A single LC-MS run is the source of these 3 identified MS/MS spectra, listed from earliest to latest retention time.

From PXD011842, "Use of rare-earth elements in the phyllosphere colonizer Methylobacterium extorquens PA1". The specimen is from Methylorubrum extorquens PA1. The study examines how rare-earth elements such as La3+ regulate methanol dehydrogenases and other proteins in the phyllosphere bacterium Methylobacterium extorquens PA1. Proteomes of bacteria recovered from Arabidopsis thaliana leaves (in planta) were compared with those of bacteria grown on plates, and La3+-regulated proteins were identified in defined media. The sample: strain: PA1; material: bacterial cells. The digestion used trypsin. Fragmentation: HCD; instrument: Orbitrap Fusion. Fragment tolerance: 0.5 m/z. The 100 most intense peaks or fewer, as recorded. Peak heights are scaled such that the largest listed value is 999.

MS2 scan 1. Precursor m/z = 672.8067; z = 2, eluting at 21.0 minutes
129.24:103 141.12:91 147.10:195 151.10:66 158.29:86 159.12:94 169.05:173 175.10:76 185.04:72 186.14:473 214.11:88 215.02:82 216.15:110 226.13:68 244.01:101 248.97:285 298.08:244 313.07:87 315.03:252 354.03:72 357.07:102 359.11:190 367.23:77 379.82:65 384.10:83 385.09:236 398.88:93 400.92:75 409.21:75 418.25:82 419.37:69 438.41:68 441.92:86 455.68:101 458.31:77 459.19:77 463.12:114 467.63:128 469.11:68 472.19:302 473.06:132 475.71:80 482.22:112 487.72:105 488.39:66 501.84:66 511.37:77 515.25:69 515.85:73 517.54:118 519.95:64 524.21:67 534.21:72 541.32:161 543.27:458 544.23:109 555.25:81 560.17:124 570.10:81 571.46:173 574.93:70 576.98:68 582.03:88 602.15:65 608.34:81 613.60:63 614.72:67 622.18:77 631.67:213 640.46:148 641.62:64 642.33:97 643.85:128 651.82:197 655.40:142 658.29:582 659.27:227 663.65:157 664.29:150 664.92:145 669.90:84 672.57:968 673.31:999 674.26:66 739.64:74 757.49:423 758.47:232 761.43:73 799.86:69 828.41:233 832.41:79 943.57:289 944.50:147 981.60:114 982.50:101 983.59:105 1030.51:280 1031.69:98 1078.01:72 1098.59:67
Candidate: ANESN(+0.98)AVDAPAER [very high, 99%]
Monoisotopic mass: 1343.5953 Da
What each peak is:
b2-17 169.05
y1 175.10
b2 186.14
b3-17 298.08
b3 315.03
b4-18 384.10
b4-17 385.09
y4 472.19
y4 iso1 473.06
y10^2 515.85
y5 543.27
y5 iso1 544.23
y6 658.29
y6 iso1 659.27
y7 757.49
y7 iso1 758.47
y8 828.41
y9 943.57
y9 iso1 944.50
y10 1030.51
y10 iso1 1031.69

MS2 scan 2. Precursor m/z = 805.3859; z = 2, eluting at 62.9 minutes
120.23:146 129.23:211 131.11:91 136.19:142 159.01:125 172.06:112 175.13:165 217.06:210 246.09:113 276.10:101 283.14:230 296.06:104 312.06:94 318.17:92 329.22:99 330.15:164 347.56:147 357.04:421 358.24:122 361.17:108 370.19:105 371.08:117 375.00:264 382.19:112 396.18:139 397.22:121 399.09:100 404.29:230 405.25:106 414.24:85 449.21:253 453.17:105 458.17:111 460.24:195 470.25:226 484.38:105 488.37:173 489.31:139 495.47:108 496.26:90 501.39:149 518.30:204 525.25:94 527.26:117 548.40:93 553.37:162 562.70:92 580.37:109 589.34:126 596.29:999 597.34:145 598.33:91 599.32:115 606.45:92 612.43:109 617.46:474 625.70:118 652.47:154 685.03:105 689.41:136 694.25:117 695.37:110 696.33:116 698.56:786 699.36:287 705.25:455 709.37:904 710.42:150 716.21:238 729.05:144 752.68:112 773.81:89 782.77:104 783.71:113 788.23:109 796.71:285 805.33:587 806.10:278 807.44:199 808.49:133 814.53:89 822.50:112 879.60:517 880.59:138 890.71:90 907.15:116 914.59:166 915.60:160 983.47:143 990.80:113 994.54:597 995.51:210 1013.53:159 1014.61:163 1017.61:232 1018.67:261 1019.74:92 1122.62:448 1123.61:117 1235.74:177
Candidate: SASELQN(+0.98)GIIFC(+57.02)NR [very high, 98%]
Monoisotopic mass: 1608.7566 Da
What each peak is:
imm. F 120.23
a2 131.11
b2 159.01
y1 175.13
b3 246.09
b4-18 357.04
y3 449.21
a5 460.24
b5-18 470.25
b5 488.37
y4 596.29
y4 iso1 597.34
b6-17 599.32
y5 709.37
y5 iso1 710.42
y6 822.50
y7 879.60
y7 iso1 880.59
y8 994.54
y8 iso1 995.51
b10 1014.61
y9 1122.62
y9 iso1 1123.61
y10 1235.74

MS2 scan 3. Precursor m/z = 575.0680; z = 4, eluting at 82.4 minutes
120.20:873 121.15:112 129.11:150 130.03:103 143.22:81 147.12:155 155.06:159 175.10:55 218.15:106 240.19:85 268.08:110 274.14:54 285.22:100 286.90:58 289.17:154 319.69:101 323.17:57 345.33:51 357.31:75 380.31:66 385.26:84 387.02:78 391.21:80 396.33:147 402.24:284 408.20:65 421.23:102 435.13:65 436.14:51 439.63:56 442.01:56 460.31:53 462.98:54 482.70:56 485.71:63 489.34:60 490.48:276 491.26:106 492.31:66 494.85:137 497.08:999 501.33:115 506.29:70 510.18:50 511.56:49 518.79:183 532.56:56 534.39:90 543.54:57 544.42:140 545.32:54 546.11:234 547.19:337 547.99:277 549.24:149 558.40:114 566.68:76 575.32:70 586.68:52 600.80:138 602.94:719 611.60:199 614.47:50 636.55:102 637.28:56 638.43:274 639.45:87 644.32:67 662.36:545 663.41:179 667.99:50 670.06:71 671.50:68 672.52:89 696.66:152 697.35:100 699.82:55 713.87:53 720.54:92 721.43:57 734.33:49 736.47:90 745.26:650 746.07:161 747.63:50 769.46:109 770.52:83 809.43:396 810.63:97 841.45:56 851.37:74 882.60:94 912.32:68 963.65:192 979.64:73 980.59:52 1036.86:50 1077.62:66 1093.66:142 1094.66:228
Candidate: KFN(+0.98)SAIFPGLQGGPLMHVIAAK [high, 95%]
Monoisotopic mass: 2296.2402 Da
What each peak is:
imm. F 120.20
y1-18 129.11
y1 147.12
y2 218.15
y3 289.17
y6^2 319.69
y4-17 or y7^2 385.26
b3 391.21
y4 402.24
b4-18 460.31
y9^2 490.48
y15^3 497.08
y5 501.33
y10^2 518.79
y11^2 547.19
b5 549.24
b11^2 602.94
y12^2 611.60
y19^3 636.55
y6 638.43
y6 iso1 639.45
b6-18 644.32
b6 662.36
b6 iso1 663.41
y13^2 667.99
y14^2 696.66
y15^2 745.26
y7 769.46
b7 809.43
y8 882.60
b9 963.65
y9 979.64
y9 iso1 980.59
y11 1093.66